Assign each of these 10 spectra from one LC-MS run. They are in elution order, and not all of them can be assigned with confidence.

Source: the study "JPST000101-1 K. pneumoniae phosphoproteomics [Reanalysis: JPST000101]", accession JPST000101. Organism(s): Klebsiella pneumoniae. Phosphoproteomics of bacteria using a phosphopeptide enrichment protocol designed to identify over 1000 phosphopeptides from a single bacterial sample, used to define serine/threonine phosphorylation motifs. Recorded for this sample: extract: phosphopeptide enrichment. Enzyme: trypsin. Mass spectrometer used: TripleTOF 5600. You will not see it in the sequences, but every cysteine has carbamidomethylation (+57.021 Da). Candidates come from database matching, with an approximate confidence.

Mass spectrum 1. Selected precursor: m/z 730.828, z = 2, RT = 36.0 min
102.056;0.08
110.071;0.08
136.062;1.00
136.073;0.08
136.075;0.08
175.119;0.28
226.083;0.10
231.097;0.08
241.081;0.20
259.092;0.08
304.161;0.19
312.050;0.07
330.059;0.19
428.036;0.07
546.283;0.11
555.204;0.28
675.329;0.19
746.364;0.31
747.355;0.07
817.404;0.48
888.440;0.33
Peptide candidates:
#1 EEENAAAAEIEER 0.99
Explained intensity: 60% | Measured neutral mass: 1459.641 Da | Residues whose order the peaks leave open: E3-A5, I10-E11
Peak identities: {"y1": 175.119, "y2": 304.161, "y4": 546.283, "y5": 675.329, "y6": 746.364, "y7": 817.404, "y8": 888.440, "b2": 259.092, "b2-H2O": 241.081, "b5-H2O": 555.204, "a1": 102.056, "a2": 231.097}

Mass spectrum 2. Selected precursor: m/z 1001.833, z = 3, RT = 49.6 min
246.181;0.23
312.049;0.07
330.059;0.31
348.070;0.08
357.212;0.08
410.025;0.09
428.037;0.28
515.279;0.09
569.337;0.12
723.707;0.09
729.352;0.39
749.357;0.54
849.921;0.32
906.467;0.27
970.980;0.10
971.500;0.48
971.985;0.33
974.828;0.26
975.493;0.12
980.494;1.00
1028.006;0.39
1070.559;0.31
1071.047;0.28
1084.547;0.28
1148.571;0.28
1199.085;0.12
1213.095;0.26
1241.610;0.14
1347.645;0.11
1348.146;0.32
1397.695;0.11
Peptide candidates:
#1 RAVIESENSAERDQLLENLQEGM[Oxidation]EVK 0.90
Explained intensity: 50% | Measured neutral mass: 3002.477 Da | Residues whose order the peaks leave open: R1-E5, S6-D13, Q14-L15, M23-E24, V25-K26
Peak identities: {"y2": 246.181, "b5": 569.337, "b13^2": 729.352, "b15^2": 849.921, "b16^2": 906.467, "b17^2": 970.980, "b18^2": 1028.006, "b19^2": 1084.547, "b20^2": 1148.571, "b21^2": 1213.095, "b22^2": 1241.610, "y3-H2O": 357.212, "y5-CH4SO": 515.279, "p-CH4SO^3": 980.494}

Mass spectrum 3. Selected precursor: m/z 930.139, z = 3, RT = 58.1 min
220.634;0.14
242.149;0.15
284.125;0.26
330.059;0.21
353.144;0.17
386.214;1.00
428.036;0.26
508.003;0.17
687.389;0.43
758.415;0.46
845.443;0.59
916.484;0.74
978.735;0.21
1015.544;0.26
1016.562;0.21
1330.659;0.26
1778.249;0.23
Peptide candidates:
#1 LLQANPFSSSSTPADSAVVASASTIPNR 0.90
Explained intensity: 65% | Measured neutral mass: 2787.395 Da | Residues whose order the peaks leave open: L1-P13, A14-V18, A22-I25, P26-R28
Peak identities: {"y3": 386.214, "y7": 758.415, "y8": 845.443, "y9": 916.484, "y10": 1015.544, "b13": 1330.659, "internal-LQ": 242.149, "internal-PAD": 284.125}

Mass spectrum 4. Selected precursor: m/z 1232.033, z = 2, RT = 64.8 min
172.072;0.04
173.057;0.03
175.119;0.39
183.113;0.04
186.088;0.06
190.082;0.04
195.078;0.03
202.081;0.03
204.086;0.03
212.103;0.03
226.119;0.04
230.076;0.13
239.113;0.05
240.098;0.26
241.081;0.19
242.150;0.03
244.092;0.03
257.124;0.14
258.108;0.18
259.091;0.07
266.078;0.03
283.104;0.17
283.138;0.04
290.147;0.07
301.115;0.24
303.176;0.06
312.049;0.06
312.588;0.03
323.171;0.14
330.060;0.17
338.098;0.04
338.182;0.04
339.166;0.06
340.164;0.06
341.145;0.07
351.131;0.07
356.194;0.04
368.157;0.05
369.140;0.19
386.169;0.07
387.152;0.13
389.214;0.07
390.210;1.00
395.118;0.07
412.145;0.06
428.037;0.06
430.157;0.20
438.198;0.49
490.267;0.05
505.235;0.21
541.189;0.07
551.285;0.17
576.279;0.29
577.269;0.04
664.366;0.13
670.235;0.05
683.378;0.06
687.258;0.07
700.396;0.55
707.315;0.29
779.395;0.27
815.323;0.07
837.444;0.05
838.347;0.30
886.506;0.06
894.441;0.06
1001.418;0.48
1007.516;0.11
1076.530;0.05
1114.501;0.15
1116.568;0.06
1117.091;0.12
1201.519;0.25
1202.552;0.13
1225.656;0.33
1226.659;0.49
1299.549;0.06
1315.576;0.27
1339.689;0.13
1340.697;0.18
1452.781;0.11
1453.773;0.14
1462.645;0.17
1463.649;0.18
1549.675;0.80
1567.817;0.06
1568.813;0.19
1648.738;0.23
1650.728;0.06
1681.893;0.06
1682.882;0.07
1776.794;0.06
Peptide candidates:
#1 DGQEEQQVSFNSIYMMADSGAR 0.99
Explained intensity: 56% | Measured neutral mass: 2462.051 Da | Residues whose order the peaks leave open: D1-G2, E5-Q6, G20-A21
Peak identities: {"y1": 175.119, "y3": 303.176, "y4": 390.210, "y5": 505.235, "y6": 576.279, "y7": 707.315, "y8": 838.347, "y10": 1114.501, "y11": 1201.519, "y12": 1315.576, "y14": 1549.675, "y15": 1648.738, "y16": 1776.794, "b2": 173.057, "b3": 301.115, "b4": 430.157, "b6": 687.258, "b7": 815.323, "b9": 1001.418, "b13": 1462.645, "b3-H2O": 283.104, "b4-H2O": 412.145, "b5-H2O": 541.189, "b6-NH3": 670.235, "internal-GQ": 186.088, "internal-NS": 202.081, "internal-QE-H2O": 240.098, "internal-EE-H2O": 241.081, "internal-QQ": 257.124, "internal-QE": 258.108, "internal-EE": 259.091, "internal-QQV": 356.194, "internal-EQQ-H2O": 368.157, "internal-QEE-H2O": 369.140, "internal-EQQ": 386.169, "internal-QEE": 387.152, "b13 iso1": 1463.649}
Likely also present: DNPPQDLIDLNPNQSVPTLVDR/2 at m/z 1230.62, with b2 230.076, y2 290.147, y3 389.214, y6 700.396, y11 1225.656, y12 1339.689, y13 1452.781, y14 1567.817

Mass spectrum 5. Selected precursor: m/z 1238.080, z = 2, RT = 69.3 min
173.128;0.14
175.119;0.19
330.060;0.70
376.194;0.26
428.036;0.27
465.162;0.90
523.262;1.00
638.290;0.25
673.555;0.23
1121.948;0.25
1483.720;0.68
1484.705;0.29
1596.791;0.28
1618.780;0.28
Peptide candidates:
#1 ETAANNYDLGAFELQSLDFSNR 0.90
Explained intensity: 46% | Measured neutral mass: 2474.145 Da | Residues whose order the peaks leave open: E1-D8, G10-L17, S20-N21
Peak identities: {"y1": 175.119, "y3": 376.194, "y4": 523.262, "y5": 638.290, "y13": 1483.720, "y14": 1596.791}

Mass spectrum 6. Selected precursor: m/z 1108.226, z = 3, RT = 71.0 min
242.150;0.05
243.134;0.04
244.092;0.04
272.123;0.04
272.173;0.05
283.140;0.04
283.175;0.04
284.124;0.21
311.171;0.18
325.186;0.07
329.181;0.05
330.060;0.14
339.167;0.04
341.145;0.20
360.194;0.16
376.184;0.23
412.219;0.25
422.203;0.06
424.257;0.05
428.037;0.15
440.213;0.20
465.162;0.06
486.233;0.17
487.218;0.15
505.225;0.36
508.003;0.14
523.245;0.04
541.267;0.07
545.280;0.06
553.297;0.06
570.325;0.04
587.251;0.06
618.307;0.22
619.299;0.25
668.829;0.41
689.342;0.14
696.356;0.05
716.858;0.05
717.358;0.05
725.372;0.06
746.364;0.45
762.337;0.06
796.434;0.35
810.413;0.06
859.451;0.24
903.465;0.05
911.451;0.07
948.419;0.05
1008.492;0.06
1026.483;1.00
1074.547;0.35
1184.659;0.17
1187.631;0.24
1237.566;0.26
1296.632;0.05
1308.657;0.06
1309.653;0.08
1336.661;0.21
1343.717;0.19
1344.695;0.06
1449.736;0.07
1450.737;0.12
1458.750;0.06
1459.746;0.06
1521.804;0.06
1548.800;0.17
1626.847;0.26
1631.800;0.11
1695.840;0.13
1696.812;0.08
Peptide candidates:
#1 DDVRPLNTDPNVLVM[Oxidation]PADGVISQLGAIENDK isolated at M+1 0.90
Explained intensity: 77% | Measured neutral mass: 3321.656 Da (M+1 peak) | Residues whose order the peaks leave open: D1-R4, P5-L6, P10-N11, P16-A17, G19-V20, S22-Q23, N29-K31
Peak identities: {"y3": 376.184, "y4": 505.225, "y5": 618.307, "y6": 689.342, "y7": 746.364, "y8": 859.451, "y10": 1074.547, "y11": 1187.631, "y13": 1343.717, "y14": 1458.750, "y16": 1626.847, "b4": 486.233, "b6": 696.356, "b7": 810.413, "b8": 911.451, "b9": 1026.483, "b11": 1237.566, "b11^2": 619.299, "b12": 1336.661, "b12^2": 668.829, "b13": 1449.736, "b13^2": 725.372, "b14": 1548.800, "b15": 1695.840, "y4-H2O": 487.218, "b5-H2O^2": 283.140, "b9-H2O": 1008.492, "b13-NH3^2": 716.858, "b25-NH3^2": 1308.657, "internal-QL": 242.150, "internal-IE": 243.134, "internal-EN": 244.092, "internal-DGV": 272.123, "internal-PAD": 284.124, "internal-PNV": 311.171, "internal-PLN": 325.186, "internal-LNT": 329.181, "internal-PADG": 341.145, "internal-LVM[Oxidation]": 360.194, "internal-PNVL": 424.257, "internal-PADGV": 440.213, "internal-PADGVI": 553.297, "b13-NH3^2 iso1": 717.358, "b13 iso1": 1450.737, "y14 iso1": 1459.746}

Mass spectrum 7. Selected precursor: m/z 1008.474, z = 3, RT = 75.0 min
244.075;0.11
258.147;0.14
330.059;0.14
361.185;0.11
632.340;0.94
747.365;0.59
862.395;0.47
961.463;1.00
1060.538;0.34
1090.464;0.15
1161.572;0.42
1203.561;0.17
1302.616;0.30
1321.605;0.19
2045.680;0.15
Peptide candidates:
#1 GTSVFSGHMGELVASELCTVVDDGTIADR 0.90
Explained intensity: 92% | Measured neutral mass: 3022.400 Da | Residues whose order the peaks leave open: G1-E11, A14-L17, G24-I26, A27-R29
Peak identities: {"y3": 361.185, "y6": 632.340, "y7": 747.365, "y8": 862.395, "y9": 961.463, "y10": 1060.538, "y11": 1161.572, "y12": 1321.605, "b11": 1090.464, "b12": 1203.561, "b13": 1302.616, "internal-VAS": 258.147}

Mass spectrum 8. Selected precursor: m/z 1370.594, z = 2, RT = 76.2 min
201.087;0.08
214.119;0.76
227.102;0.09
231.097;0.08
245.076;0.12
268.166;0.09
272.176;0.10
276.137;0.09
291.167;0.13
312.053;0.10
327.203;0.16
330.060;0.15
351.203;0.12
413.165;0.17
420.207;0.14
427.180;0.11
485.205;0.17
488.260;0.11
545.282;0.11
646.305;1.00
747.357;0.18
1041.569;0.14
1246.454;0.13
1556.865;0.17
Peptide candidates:
#1 WLTEYFQQAEGDFFACTPEEGSK 0.60
Measured neutral mass: 2739.173 Da
Peak identities: {"y3": 291.167, "y4": 420.207, "y6": 646.305, "y7": 747.357, "a2": 272.176, "internal-PEEG": 413.165}

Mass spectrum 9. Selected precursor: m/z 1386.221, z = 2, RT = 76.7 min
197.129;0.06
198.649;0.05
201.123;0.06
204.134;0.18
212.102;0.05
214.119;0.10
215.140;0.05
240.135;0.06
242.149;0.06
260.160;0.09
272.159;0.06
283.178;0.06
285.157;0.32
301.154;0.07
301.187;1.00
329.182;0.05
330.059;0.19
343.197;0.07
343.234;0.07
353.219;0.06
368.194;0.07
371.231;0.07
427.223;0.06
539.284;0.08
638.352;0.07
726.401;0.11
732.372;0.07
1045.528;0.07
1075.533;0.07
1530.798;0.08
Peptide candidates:
#1 VGQVTGLAWTEVGGDLLTIETACVPGK 0.90
Explained intensity: 70% | Measured neutral mass: 2770.427 Da | Residues whose order the peaks leave open: V1-Q3, V4-V12, G13-L17, T18-E20, T21-V24, G26-K27
Peak identities: {"y2": 204.134, "y3": 301.187, "y7": 732.372, "y10": 1075.533, "y15": 1530.798, "b3": 285.157, "y3-H2O": 283.178, "b7-NH3": 638.352, "internal-VP": 197.129, "internal-VT": 201.123, "internal-VGG": 214.119, "internal-LT": 215.140, "internal-GLA": 242.149, "internal-TGL": 272.159, "internal-QVT": 329.182, "internal-TGLA": 343.197, "internal-VTGL": 371.231}

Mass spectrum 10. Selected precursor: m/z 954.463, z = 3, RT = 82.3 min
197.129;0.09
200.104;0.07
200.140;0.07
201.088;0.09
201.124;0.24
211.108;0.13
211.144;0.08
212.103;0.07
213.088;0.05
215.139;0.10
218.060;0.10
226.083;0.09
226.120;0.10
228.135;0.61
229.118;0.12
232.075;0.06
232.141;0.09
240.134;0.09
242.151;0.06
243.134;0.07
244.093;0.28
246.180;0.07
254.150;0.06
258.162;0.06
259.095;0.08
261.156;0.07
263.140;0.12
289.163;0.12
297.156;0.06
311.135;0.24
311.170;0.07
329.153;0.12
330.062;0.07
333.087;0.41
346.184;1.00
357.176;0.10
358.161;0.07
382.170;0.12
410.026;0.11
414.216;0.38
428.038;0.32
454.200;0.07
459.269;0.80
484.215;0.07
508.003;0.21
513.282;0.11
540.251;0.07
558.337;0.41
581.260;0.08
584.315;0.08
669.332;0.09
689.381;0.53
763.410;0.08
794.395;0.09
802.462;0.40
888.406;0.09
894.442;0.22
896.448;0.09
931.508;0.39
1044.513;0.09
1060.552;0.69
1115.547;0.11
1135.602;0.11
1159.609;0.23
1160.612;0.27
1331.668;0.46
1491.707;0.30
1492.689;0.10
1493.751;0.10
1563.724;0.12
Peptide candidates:
#1 VQWVSSVEEAIAACGDVEEIMVIGGGR 0.99
Explained intensity: 69% | Measured neutral mass: 2860.367 Da | Residues whose order the peaks leave open: V1-Q2, S5-E9, I11-A13, G15-D16, G26-R27
Peak identities: {"y2": 232.141, "y3": 289.163, "y4": 346.184, "y5": 459.269, "y6": 558.337, "y7": 689.381, "y8": 802.462, "y9": 931.508, "y10": 1060.552, "y11": 1159.609, "y13": 1331.668, "y14": 1491.707, "b2": 228.135, "b3": 414.216, "b4": 513.282, "b9": 1044.513, "b10": 1115.547, "y4-NH3": 329.153, "b2-NH3": 211.108, "b6-H2O": 669.332, "a2": 200.140, "internal-EA": 201.088, "internal-VE-CO": 201.124, "internal-EI-CO": 215.139, "internal-CG": 218.060, "internal-VE": 229.118, "internal-AC": 232.075, "internal-EI": 243.134, "internal-EE": 259.095, "internal-CGD": 333.087, "internal-VEE": 358.161, "y11 iso1": 1160.612}